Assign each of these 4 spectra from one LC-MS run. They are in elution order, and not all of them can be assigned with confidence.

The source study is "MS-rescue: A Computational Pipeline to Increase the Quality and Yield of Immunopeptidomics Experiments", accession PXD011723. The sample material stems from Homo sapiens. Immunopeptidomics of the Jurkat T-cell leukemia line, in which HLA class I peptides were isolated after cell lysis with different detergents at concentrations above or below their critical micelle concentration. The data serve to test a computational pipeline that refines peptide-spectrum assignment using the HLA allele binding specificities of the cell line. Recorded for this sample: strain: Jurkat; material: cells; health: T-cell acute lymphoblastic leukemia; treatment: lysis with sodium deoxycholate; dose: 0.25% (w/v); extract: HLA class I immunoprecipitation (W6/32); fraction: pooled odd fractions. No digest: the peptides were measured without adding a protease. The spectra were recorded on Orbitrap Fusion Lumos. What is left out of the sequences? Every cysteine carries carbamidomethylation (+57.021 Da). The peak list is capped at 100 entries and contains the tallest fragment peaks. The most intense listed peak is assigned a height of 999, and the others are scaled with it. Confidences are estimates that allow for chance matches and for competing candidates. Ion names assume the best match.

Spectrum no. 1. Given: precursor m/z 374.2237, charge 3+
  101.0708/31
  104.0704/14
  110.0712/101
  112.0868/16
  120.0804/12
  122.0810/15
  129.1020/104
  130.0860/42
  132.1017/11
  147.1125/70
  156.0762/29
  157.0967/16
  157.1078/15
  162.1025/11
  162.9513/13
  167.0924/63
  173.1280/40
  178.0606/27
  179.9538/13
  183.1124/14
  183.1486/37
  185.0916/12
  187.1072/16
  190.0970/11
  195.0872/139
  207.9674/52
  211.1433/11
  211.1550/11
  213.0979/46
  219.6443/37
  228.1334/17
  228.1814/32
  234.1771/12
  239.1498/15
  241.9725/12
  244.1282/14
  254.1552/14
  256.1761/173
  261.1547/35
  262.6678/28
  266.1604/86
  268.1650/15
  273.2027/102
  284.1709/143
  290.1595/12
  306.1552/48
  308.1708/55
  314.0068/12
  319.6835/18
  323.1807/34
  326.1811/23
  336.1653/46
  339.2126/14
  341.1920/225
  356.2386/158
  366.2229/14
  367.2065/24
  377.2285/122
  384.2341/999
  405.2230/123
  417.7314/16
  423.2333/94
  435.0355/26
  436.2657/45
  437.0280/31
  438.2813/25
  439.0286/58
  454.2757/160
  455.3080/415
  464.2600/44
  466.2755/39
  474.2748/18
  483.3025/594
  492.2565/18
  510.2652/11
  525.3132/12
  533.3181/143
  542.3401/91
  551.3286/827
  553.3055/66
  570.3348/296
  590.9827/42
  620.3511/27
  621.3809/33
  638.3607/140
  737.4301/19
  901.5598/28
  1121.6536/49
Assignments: y1 +H 156.0762, y6 638.3607, y6++ 319.6835, y7 +V 737.4301, b3 +LRN 384.2341, b4 +V 483.3025, y4-H2O 464.2600, b3-H2O 366.2229, b3-NH3 367.2065, b4-NH3 466.2755, b6-H2O 621.3809, a3 356.2386, a4 455.3080, imm(Q) 101.0708, imm(H) 110.0712, imm(R-NH3) 112.0868
Match: LRNVGVQVVH, 40%

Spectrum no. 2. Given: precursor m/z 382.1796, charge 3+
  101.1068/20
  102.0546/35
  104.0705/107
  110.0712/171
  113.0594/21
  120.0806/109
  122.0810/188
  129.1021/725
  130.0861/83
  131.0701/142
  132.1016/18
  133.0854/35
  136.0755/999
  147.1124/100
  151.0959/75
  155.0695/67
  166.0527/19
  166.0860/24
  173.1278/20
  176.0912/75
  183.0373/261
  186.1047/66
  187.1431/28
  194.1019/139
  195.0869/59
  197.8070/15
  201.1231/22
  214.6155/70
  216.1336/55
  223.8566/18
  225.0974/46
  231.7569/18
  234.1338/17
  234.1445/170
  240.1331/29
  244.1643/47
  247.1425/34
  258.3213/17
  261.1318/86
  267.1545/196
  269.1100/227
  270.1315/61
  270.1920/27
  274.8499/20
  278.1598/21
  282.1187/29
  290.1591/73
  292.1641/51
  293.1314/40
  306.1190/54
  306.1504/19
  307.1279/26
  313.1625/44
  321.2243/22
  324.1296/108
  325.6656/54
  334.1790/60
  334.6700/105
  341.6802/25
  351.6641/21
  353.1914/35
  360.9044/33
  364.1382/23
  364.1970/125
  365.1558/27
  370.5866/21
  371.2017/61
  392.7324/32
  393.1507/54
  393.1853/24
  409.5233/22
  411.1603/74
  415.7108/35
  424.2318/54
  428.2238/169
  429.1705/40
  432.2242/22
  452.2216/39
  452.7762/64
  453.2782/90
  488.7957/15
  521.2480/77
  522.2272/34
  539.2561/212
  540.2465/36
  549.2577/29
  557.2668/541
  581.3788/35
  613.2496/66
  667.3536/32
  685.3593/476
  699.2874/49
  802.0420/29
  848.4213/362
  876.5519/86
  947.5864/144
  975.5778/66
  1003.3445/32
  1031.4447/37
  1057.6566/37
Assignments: y1 +K 147.1124, y2 +S 234.1445, y4 +HG 428.2238, y4++ 214.6155, y9 1031.4447, y1-H2O 129.1021, y1-NH3 130.0861, y2-H2O 216.1336, b6-H2O 699.2874, imm(K) 101.1068, imm(H) 110.0712
Match: LPCSVCHGSK, 60% or LPCSVCGHSK, 10%
These differ by one swap of neighbours.

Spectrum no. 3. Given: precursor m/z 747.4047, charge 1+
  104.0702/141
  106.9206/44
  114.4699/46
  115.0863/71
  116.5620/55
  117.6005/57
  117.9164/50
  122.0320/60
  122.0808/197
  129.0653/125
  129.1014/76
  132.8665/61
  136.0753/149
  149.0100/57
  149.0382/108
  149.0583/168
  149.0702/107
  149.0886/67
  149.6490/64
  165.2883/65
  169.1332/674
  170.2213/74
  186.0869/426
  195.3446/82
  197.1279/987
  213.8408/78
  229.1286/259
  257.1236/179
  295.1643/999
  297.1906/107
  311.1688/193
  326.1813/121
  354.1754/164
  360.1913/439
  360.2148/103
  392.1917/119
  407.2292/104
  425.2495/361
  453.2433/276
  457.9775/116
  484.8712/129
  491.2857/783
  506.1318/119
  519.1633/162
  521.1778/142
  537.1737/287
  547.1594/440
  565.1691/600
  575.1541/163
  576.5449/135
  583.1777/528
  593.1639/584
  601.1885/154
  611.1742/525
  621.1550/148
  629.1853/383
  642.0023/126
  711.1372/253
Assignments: y2 +YL 295.1643, y4 +PV 491.2857, b2 +GA 129.0653, b3 +G 186.0869, b4 +A 257.1236, b5 +P 354.1754, b6 +V 453.2433, a4 229.1286, a5 326.1813, a6 425.2495, int(PVY) 360.1913, imm(Y) 136.0753
Match: GAGAPVYL, 90%

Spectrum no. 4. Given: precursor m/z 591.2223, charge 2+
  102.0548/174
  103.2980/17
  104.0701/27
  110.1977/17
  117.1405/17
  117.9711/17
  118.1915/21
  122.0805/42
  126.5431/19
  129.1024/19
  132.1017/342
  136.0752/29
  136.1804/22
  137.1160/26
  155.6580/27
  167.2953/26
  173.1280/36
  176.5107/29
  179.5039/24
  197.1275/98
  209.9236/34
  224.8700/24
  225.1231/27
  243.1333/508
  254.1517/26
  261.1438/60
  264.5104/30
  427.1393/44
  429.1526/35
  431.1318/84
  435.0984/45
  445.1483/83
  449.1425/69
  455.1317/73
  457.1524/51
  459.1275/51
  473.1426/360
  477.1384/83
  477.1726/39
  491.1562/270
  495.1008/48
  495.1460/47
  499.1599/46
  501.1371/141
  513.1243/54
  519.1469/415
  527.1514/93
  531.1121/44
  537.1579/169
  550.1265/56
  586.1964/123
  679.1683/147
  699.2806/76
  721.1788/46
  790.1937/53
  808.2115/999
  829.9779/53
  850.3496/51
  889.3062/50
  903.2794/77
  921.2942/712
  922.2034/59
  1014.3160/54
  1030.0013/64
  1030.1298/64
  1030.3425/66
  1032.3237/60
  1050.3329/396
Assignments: none made
Match: unknown